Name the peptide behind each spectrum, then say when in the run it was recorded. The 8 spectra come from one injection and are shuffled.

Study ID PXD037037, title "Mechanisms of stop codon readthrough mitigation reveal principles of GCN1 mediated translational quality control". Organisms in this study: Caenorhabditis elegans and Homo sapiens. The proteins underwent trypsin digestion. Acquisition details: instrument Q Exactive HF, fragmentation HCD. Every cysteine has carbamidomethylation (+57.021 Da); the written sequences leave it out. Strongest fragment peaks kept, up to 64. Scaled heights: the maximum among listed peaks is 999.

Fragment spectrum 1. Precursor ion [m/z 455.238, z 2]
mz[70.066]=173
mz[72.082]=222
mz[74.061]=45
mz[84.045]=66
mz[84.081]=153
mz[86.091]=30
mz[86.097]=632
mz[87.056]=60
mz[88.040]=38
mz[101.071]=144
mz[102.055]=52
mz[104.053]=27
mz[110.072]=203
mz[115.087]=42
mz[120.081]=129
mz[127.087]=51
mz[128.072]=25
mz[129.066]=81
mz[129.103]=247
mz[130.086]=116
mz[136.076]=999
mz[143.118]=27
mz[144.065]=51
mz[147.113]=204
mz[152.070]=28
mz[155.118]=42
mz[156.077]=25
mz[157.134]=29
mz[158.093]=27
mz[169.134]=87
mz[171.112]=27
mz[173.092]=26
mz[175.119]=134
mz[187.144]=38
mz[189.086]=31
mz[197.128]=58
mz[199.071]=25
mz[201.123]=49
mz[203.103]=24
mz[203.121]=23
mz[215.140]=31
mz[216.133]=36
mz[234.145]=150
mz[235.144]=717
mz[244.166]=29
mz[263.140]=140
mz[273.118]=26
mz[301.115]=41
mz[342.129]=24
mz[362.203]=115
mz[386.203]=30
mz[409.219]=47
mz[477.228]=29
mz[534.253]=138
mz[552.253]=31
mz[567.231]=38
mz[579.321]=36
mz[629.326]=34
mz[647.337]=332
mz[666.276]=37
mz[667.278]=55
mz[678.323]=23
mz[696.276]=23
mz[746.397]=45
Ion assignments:
- y1 +K, 147.11
- y2 +S, 234.15
- y3 +Q, 362.20
- y4 +D, 477.23
- y6 +AV, 647.34
- y7 +V, 746.40
- b2 +YV, 263.14
- y1-H2O, 129.10
- y1-NH3, 130.09
- y2-H2O, 216.13
- y6-H2O, 629.33
- a2, 235.14
- int VA-CO, 143.12
- int VA, 171.11
- immonium V, 72.08
- immonium Q-NH3, 84.05
- immonium K-NH3, 84.08
- immonium D, 88.04
- immonium Q, 101.07
- immonium Y, 136.08
Candidate: YVAVDQSK (99%)
Elution time: 38.0 minutes

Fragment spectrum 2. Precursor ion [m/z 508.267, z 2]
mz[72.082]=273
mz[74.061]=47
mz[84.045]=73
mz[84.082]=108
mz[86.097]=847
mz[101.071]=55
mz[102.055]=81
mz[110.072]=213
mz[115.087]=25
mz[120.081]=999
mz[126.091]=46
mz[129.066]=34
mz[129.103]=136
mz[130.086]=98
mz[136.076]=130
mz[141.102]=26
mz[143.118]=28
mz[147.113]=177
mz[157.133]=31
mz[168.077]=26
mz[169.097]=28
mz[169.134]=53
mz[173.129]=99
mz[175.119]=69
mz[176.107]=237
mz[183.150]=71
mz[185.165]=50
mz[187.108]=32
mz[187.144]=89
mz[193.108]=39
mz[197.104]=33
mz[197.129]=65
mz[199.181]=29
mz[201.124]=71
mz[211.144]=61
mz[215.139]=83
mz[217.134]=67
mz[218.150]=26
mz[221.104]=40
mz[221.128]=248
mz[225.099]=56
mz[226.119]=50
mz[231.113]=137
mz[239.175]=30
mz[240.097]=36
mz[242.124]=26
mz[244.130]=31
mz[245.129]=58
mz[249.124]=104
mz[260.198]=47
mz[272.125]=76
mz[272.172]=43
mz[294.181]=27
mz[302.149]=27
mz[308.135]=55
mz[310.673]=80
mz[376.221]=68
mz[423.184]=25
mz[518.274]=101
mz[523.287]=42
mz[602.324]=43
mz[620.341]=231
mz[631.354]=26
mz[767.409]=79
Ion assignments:
- y1 +K, 147.11
- y2 +A, 218.15
- y4 +GT, 376.22
- y5 +F, 523.29
- y6 +P, 620.34
- y6 2+, 310.67
- y7 +F, 767.41
- b2 +FT, 249.12
- y1-H2O, 129.10
- y1-NH3, 130.09
- y2-NH3, 201.12
- b2-H2O, 231.11
- a2, 221.13
- int PFG, 302.15
- immonium T, 74.06
- immonium K-NH3, 84.08
- immonium F, 120.08
Candidate: FTFPFGTAK (99%)
Elution time: 125.1 minutes

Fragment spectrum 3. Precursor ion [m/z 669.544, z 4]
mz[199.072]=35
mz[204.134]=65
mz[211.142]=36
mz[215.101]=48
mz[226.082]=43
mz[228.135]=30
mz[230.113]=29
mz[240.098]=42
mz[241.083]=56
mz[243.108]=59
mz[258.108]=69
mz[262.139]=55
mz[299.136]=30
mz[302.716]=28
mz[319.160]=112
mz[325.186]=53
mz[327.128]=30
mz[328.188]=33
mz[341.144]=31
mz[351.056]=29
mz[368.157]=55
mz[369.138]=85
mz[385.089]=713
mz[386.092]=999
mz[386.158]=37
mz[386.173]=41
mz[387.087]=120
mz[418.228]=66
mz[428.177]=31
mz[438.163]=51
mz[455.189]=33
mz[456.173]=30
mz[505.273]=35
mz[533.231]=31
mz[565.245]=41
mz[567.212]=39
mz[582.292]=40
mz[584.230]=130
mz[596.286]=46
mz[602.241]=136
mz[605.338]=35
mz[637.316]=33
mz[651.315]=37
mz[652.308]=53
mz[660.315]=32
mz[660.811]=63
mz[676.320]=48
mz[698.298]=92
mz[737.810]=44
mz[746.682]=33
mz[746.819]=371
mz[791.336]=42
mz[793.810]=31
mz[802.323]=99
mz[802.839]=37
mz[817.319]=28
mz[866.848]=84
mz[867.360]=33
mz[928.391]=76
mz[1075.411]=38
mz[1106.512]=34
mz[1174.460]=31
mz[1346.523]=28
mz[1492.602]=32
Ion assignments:
- y2 +DK, 262.14
- y3 +G, 319.16
- y4 +V, 418.23
- y6 +EE, 676.32
- y7 +D, 791.34
- y8 +H, 928.39
- y9 2+ +H, 533.23
- y12 2+ +SNE, 698.30
- y13 +P, 1492.60
- y13 2+, 746.82
- b2 +QE, 258.11
- b3 +Q, 386.17
- b5 +SE, 602.24
- y13-H2O 2+, 737.81
- y14-H2O 2+, 802.32
- y14-NH3 2+, 802.84
- y15-NH3 2+, 866.85
- b2-H2O, 240.10
- b2-NH3, 241.08
- b3-H2O, 368.16
- b3-NH3, 369.14
- b4-H2O, 455.19
- b4-NH3, 456.17
- b5-H2O, 584.23
- a2, 230.11
- int PSN, 299.14
- int PLN, 325.19
- int EPSN, 428.18
Candidate: QEQSEPLNQEPSNEHHDEEVGDK (99%)
Elution time: 36.3 minutes

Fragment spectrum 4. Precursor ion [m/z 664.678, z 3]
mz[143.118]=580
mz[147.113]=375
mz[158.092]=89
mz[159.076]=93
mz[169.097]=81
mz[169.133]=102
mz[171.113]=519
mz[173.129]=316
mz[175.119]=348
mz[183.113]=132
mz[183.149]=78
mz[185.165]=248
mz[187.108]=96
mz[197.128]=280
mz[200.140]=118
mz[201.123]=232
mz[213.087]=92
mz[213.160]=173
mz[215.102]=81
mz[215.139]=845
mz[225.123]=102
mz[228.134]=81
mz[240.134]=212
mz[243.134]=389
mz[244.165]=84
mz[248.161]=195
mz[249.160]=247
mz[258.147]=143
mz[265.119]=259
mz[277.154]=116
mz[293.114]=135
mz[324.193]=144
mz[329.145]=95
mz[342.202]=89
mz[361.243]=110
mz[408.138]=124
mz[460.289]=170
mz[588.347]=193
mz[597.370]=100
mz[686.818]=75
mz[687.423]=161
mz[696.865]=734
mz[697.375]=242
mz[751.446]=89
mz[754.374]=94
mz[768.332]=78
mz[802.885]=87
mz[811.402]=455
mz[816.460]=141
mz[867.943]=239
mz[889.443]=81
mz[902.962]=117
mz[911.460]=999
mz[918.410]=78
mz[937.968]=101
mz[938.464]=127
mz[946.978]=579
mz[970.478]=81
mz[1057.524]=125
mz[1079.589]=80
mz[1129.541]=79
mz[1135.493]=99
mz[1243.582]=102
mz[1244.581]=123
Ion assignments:
- y1 +R, 175.12
- y4 +TAL, 460.29
- y5 +Q, 588.35
- y7 +EV, 816.46
- y12 2+, 696.87
- y13 2+ +D, 754.37
- y14 2+ +N, 811.40
- y15 2+ +I, 867.94
- y16 2+ +S, 911.46
- y17 2+ +A, 946.98
- b2 +VA, 171.11
- b3 +S, 258.15
- y1-NH3, 158.09
- y14-NH3 2+, 802.89
- y17-H2O 2+, 937.97
- y17-NH3 2+, 938.46
- b3-H2O, 240.13
- a2, 143.12
- int AS, 159.08
- int SI-CO, 173.13
- int SI-H2O, 183.11
- int IN-CO, 200.14
- int SI, 201.12
- int IN, 228.13
Candidate: VASINDSRDFAEVQTALR (99%)
Elution time: 107.6 minutes

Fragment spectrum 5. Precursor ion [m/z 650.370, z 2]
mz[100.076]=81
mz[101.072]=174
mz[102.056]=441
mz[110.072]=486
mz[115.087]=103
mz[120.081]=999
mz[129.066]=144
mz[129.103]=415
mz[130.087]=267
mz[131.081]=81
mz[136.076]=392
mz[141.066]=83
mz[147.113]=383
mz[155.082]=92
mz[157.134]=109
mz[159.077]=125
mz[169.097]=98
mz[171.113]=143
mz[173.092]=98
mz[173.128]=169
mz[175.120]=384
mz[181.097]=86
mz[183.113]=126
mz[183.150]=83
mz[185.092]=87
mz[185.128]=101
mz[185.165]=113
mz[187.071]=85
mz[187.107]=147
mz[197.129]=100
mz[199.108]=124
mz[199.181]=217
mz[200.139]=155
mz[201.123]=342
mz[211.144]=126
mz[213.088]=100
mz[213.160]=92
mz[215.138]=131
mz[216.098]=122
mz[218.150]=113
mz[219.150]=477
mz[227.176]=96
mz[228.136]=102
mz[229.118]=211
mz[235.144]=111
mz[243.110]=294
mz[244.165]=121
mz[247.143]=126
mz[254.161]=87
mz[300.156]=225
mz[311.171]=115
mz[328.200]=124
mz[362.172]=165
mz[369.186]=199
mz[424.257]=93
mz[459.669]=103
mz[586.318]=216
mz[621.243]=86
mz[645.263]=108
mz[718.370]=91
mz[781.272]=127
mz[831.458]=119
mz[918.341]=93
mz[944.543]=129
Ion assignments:
- y1 +K, 147.11
- y2 +A, 218.15
- y7, 718.37
- y8 +L, 831.46
- y9 +L, 944.54
- b2 +AG, 129.07
- b3 +N, 243.11
- y1-H2O, 129.10
- y1-NH3, 130.09
- y2-H2O, 200.14
- y2-NH3, 201.12
- y6-H2O, 586.32
- a2, 101.07
Candidate: AGNILLNTDGIAK (99%)
Elution time: 100.3 minutes

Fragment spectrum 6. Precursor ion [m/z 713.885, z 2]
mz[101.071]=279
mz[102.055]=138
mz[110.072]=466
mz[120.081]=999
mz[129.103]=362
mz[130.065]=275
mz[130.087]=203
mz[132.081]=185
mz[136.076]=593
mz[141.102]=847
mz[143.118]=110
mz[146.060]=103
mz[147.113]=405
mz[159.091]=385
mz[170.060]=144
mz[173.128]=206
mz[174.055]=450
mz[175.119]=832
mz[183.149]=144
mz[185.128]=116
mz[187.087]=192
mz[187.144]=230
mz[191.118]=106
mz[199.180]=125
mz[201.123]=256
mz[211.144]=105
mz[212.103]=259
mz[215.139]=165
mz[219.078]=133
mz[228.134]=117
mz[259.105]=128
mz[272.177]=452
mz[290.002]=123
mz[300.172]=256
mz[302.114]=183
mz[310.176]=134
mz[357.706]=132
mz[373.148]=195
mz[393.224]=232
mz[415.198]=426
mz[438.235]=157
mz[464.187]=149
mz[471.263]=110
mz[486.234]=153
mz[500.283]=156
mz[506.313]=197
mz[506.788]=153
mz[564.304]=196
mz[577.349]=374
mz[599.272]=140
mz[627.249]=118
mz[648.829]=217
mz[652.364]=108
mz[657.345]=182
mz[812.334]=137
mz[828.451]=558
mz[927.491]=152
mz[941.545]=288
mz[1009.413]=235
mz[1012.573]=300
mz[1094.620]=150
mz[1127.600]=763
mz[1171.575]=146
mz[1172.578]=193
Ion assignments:
- y1 +R, 175.12
- y3 +FA, 393.22
- y4 +I, 506.31
- y5 +A, 577.35
- y6 2+ +H, 357.71
- y7 +N, 828.45
- y8 +L, 941.55
- y8 2+, 471.26
- y9 +A, 1012.57
- y9 2+, 506.79
- y10 +D, 1127.60
- y10 2+, 564.30
- y11 2+ +W, 657.35
- b2 +LW, 300.17
- b3 +D, 415.20
- b4 +A, 486.23
- y11-NH3 2+, 648.83
- a2, 272.18
- int AL, 185.13
- int LN, 228.13
- int WD, 302.11
- immonium H, 110.07
- immonium F, 120.08
- immonium W, 159.09
Candidate: LWDALNHAIFAR (99%)
Elution time: 132.3 minutes

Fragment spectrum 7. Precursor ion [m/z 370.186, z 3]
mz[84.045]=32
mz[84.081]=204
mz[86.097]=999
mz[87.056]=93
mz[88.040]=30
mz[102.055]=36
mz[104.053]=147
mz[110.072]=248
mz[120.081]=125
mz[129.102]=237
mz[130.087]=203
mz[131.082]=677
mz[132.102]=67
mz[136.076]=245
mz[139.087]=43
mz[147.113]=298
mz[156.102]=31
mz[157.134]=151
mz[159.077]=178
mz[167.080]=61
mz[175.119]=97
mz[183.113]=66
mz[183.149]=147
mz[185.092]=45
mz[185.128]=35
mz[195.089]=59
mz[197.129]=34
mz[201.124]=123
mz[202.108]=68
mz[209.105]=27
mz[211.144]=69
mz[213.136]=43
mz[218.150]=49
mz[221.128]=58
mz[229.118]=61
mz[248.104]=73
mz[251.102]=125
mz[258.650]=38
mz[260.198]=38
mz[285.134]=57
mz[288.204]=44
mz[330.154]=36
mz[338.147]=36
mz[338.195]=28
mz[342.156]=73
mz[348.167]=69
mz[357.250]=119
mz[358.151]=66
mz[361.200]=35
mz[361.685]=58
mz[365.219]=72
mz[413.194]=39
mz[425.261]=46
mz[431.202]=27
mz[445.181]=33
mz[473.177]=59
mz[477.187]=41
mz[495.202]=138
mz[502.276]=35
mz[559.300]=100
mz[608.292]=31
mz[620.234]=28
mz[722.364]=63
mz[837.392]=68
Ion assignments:
- y1 +K, 147.11
- y2 +A, 218.15
- y3 +F, 365.22
- y3 2+, 183.11
- y4 +H, 502.28
- y5 +G, 559.30
- y6 +Y, 722.36
- y6 2+, 361.69
- y7 +D, 837.39
- b2 +SA, 159.08
- y1-H2O, 129.10
- y1-NH3, 130.09
- y2-NH3, 201.12
- a2, 131.08
- int AL-CO, 157.13
- int AL, 185.13
- int GH, 195.09
- int LD, 229.12
- int HF, 285.13
- int GHF, 342.16
- int YGH, 358.15
- int GHFA, 413.19
- int DYGH, 473.18
- immonium K-NH3, 84.08
- immonium L/I, 86.10
- immonium D, 88.04
- immonium H, 110.07
- immonium F, 120.08
- immonium Y, 136.08
Candidate: SALDYGHFAK (99%)
Elution time: 60.5 minutes

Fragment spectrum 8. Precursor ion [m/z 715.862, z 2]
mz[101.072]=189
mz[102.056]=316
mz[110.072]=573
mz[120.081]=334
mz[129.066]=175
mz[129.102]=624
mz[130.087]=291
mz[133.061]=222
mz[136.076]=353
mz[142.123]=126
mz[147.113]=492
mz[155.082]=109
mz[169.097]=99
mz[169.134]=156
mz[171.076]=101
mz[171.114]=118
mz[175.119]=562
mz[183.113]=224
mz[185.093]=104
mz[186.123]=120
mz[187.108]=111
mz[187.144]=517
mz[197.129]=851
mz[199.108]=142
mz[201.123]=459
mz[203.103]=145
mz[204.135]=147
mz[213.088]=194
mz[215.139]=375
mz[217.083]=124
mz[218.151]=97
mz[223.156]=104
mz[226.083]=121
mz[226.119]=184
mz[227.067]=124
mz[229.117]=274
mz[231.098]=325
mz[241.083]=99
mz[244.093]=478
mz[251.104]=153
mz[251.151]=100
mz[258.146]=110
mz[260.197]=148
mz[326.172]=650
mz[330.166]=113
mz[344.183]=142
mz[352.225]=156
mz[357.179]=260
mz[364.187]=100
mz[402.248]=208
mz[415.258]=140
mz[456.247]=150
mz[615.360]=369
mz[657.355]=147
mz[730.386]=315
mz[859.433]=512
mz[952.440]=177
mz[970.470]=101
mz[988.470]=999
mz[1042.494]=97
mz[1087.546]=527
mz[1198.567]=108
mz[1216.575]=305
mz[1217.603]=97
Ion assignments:
- y1 +R, 175.12
- y3 +NL, 402.25
- y5 +NV, 615.36
- y6 +D, 730.39
- y7 +E, 859.43
- y8 +E, 988.47
- y9 +V, 1087.55
- y10 +E, 1216.58
- b2 +LT, 215.14
- b3 +E, 344.18
- y6-NH3 2+, 357.18
- y8-H2O, 970.47
- y10-H2O, 1198.57
- b2-H2O, 197.13
- b3-H2O, 326.17
- a2, 187.14
- int TE-CO, 203.10
- int TE-H2O, 213.09
- int TE, 231.10
- int TEV, 330.17
- immonium E, 102.06
Candidate: LTEVEEDNVNLR (99%)
Elution time: 71.7 minutes